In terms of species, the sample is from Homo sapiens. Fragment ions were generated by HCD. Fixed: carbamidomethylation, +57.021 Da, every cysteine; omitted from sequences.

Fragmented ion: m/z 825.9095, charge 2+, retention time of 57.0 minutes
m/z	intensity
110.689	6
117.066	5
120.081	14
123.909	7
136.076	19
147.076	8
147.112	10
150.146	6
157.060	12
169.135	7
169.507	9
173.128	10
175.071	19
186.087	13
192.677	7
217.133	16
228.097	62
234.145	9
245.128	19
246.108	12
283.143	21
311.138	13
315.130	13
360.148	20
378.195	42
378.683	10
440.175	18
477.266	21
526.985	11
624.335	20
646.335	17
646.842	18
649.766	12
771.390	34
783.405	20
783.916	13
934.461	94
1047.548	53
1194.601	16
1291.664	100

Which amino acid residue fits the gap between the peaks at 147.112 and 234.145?
It works out to 87.033, which fits serine (S) (residue mass 87.032).

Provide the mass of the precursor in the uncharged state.
Computed: 1649.804 Da. Method: (m/z − 1.00728) × 2.

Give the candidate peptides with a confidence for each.
  SSANPFIYFFVGSSK | 99%

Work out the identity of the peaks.
147.11 = y1 +K, 234.15 = y2 +S, 378.20 = y4 +GS, 477.27 = y5 +V, 624.34 = y6 +F, 771.39 = y7 +F, 934.46 = y8 +Y, 1047.55 = y9 +I, 1194.60 = y10 +F, 1291.66 = y11 +P, 646.34 = y11^2, 175.07 = b2 +SS, 246.11 = b3 +A, 360.15 = b4 +N, 157.06 = b2-H2O, 228.10 = b3-H2O, 440.18 = b5-NH3, 147.08 = a2, 186.09 = int. AN, 217.13 = int. PF-CO, 245.13 = int. PF, 283.14 = int. YF-CO, 311.14 = int. YF, 120.08 = immonium F, 136.08 = immonium Y, 646.84 = y11^2+i

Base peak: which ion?
The ion y11 gives the peak at m/z 1291.664; it corresponds to the last 11 residues (PFIYFFVGSSK), charge 1+.

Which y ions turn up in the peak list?
y1, y2, y4, y5, y6, y7, y8, y9, y10 and y11.

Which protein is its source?
Proto-oncogene Mas (MAS1, P04201), residues 273 to 287.